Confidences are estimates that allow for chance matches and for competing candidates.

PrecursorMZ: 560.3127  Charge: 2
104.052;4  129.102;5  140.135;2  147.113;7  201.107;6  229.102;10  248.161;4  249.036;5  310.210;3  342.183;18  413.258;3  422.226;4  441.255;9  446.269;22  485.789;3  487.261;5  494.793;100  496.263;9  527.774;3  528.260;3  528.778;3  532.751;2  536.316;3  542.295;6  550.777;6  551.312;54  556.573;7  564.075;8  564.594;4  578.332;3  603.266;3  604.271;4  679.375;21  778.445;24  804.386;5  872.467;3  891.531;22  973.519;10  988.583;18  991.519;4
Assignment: MPIVTRSSTK - high
Monoisotopic mass: 1118.6118 Da
Bonds covered: 8 of 9
Precursor neutral mass: 1118.611 Da
Order taken from the database: none
Assigned peaks:
ion	m/z
imm. M	104.052
y1-H2O	129.102
y1	147.113
a2	201.107
b2	229.102
y2	248.161
b3	342.183
a4	413.258
y4	422.226
b4	441.255
y8++	446.269
y9-H2O++	485.789
b9++	487.261
y9++	494.793
b5	542.295
precursor-H2O++	551.312
y5	578.332
y6	679.375
y7	778.445
b8	872.467
y8	891.531
b9	973.519
y9	988.583

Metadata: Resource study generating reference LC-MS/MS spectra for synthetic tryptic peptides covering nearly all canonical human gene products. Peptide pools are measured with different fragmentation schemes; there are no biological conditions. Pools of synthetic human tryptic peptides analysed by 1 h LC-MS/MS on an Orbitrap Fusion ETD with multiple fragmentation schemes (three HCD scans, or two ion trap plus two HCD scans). Fragmentation = HCD. Source: synthetic peptides.